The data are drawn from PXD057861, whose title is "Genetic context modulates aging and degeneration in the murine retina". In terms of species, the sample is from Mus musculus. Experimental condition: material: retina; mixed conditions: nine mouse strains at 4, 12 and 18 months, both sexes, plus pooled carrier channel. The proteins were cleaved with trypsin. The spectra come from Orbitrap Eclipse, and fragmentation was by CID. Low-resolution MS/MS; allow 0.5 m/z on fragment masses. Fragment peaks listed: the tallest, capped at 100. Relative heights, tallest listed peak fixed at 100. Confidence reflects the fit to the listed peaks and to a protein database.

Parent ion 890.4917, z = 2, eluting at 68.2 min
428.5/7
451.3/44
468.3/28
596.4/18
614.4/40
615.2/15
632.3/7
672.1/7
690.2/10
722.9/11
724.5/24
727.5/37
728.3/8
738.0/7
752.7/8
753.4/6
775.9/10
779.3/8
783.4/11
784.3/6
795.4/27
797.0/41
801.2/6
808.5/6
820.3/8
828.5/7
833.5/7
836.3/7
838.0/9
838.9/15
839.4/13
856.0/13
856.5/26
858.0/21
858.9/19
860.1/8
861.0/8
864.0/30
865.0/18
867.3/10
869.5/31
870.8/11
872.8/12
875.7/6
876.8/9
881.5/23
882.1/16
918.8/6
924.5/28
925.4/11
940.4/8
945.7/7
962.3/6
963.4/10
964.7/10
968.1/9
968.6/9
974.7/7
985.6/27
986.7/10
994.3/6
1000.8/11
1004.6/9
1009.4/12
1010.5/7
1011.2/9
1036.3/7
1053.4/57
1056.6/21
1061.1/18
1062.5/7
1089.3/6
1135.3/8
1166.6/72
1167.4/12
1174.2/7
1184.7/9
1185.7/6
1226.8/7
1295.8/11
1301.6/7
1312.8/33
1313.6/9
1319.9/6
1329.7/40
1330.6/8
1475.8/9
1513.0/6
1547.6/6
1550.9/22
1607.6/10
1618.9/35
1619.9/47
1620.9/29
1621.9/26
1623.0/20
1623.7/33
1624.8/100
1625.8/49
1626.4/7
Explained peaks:
451.3,y1
614.4,y2
727.5,y3
856.5,y4
985.6,y5
1056.6,y6
1184.7,y7
1312.8,y8
468.3,b1
724.5,b3
795.4,b4
924.5,b5
1166.6,b7
1329.7,b8
968.6,y5-NH3
1301.6,a8
596.4,b2 or y2-H2O
881.5,parent-H2O++
615.2,y2 isotope
728.3,y3 isotope
925.4,b5 isotope
986.7,y5 isotope
1167.4,b7 isotope
1185.7,y7 isotope
1313.6,y8 isotope
1330.6,b8 isotope
Ranked matches: {"[+304.2071]-YQQAEELYK[+304.2071]": "99%"}
Chemical formula: C69[13C]14H128N14[15N]4O24
Calculated mass: 1778.9700 Da
Precursor mass error: -0.6 ppm
Backbone bonds with an ion: 8 of 8
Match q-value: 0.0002
Protein match: Kinesin light chain 3 (Klc3, Q91W40)
Protein positions: 391-399
Measured neutral mass: 1778.969 Da
Residues whose order the peaks leave open: none